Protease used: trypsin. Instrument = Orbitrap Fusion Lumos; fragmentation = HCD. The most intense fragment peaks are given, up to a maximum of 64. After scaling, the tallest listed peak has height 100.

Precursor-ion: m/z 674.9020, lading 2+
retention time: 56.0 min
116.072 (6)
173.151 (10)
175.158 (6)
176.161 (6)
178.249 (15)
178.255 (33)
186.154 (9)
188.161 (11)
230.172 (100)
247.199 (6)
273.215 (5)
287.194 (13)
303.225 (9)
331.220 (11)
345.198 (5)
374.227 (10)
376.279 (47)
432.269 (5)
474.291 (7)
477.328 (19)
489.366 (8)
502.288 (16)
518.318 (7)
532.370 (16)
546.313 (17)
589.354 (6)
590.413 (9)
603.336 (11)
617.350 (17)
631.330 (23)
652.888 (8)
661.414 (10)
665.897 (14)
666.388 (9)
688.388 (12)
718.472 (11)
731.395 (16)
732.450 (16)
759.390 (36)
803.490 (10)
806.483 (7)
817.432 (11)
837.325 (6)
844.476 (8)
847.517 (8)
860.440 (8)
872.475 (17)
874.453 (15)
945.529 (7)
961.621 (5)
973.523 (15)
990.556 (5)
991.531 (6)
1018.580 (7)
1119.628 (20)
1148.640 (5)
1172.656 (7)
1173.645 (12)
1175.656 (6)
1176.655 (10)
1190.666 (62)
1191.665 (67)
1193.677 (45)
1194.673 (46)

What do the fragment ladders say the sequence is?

From precursor m/z 674.9020 and charge 2+, the neutral mass comes to 1347.789 Da.

y ladder as read from the C-terminus, with water plus a proton (19.018) as the base:
y1 376.279: +357.261 = K(+229.16)
y2 477.328: +101.049 = T
y3 590.413: +113.085 = L/I
y4 718.472: +128.059 = Q
y5 847.517: +129.045 = E
Between the last y ion and the whole peptide (MH+): 501.28 = a gap, left open

b series from the N-terminal end, starting value H+ (1.007):
b1 287.194: +286.187 = G with the terminal +229.16
b2 374.227: +87.033 = S
b3 502.288: +128.061 = Q
b4 631.330: +129.042 = E
b5 759.390: +128.060 = Q
b6 872.475: +113.085 = L/I
b7 973.523: +101.048 = T
MH+ minus water minus the last b ion: 357.26 = K(+229.16)

For the matched peptide, [TMT6plex]-GSQEQITK[TMT6plex], the calculated mass is 1347.776 Da. The ladders do not distinguish L from I.

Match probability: 99%
Fragment annotation:
mz,ion
230.172,cleaved tag
376.279,y1
759.390,b5
631.330,b4
477.328,y2
872.475,b6
731.395,a5
502.288,b3
973.523,b7
665.897,precursor-H2O²⁺
287.194,b1
603.336,a4
718.472,y4
374.227,b2
590.413,y3
666.388,precursor-NH3²⁺
844.476,a6
847.517,y5
945.529,a7
474.291,a3